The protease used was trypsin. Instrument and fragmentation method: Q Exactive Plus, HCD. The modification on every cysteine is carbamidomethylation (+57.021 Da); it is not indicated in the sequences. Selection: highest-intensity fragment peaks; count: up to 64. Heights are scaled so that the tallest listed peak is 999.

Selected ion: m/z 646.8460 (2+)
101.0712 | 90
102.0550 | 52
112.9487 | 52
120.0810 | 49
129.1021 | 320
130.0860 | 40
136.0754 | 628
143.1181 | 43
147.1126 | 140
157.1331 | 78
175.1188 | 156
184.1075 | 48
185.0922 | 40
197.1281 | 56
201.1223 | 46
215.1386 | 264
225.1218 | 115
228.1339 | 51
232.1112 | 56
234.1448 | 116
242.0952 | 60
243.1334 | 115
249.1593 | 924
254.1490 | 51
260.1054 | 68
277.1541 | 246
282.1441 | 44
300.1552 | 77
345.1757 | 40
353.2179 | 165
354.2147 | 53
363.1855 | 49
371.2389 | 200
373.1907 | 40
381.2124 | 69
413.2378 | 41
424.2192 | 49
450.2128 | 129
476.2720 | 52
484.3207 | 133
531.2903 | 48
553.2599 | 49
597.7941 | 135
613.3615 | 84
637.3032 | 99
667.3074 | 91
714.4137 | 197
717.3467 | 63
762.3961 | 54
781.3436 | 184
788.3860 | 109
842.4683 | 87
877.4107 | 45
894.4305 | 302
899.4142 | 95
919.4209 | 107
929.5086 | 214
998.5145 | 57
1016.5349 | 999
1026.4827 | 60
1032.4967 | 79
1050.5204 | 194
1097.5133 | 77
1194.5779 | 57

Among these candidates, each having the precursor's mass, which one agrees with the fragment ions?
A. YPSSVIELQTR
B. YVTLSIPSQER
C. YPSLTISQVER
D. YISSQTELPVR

It's D: YISSQTELPVR. Count the b and y ions that match: 1 for A, 2 for B, 3 for C and 9 for D.

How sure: 99%
Marked peaks:
1016.5349 → y9
249.1593 → a2
136.0754 → Imm-Y
277.1541 → b2
929.5086 → y8
371.2389 → y3
714.4137 → y6
175.1188 → y1
484.3207 → y4
101.0712 → Imm-Q
842.4683 → y7
613.3615 → y5
197.1281 → int. PV
354.2147 → y3-NH3
102.0550 → Imm-E
201.1223 → int. IS
Probable second peptide in the scan: ELGVLNNENYK (2+), giving y1 147.1126, b2 243.1334, b3 300.1552, y3 424.2192, y4 553.2599, y5 667.3074, y6 781.3436, y7 894.4305, y9 1050.5204